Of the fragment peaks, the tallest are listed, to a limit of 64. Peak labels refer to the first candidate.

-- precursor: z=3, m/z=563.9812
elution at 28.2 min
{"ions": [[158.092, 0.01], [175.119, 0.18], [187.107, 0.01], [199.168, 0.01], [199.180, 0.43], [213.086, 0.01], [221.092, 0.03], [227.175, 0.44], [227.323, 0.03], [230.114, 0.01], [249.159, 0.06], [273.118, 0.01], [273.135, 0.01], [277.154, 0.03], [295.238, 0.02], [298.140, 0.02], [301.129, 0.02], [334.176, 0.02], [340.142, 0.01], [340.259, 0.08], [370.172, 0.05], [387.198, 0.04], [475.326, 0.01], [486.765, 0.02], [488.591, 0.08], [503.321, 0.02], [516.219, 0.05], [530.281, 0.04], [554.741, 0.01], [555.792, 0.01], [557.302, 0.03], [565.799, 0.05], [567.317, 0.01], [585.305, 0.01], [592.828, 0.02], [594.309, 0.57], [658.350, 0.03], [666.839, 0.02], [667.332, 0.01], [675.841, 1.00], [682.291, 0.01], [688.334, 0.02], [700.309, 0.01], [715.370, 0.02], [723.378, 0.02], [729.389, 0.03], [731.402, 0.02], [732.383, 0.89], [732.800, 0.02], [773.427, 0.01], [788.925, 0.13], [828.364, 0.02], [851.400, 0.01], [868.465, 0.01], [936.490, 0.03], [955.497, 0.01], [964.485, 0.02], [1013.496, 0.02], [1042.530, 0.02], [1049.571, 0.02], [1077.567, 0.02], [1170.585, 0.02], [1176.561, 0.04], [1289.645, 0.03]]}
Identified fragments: 158.092 [y1-17], 175.119 [y1], 199.180 [a2], 213.086 [int(PD)], 221.092 [int(YG)], 227.175 [b2], 230.114 [int(ATG)], 249.159 [int(IY-28)], 273.118 [y2-17], 277.154 [int(IY)], 334.176 [int(IYG)], 340.259 [b3], 370.172 [y3-17], 387.198 [y3], 475.326 [a4], 486.765 [y9^2], 488.591 [y14^3], 503.321 [b4], 530.281 [y10^2], 557.302 [y5], 565.799 [y11^2], 567.317 [b11^2], 585.305 [y12-18^2], 594.309 [y12^2], 658.350 [y6], 666.839 [y13-18^2], 667.332 [y13-17^2], 675.841 [y13^2], 723.378 [y14-18^2], 729.389 [y7], 732.383 [y14^2], 788.925 [y15^2], 868.465 [y8-17], 955.497 [y9-17], 1042.530 [y10-17], 1170.585 [y12-17]
Best match: LLIYGASSRATGIPDR
Reliability: 0.99
Modified residues: none
Formula: C74H124N22O23
Matched intensity: 89%
Bonds covered: 12 of 15
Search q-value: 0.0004
Precursor neutral mass: 1688.922 Da

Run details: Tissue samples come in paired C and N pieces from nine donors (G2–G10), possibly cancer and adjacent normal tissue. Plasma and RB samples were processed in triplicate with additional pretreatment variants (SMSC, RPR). Digested with trypsin. Note that fragmentation was by HCD.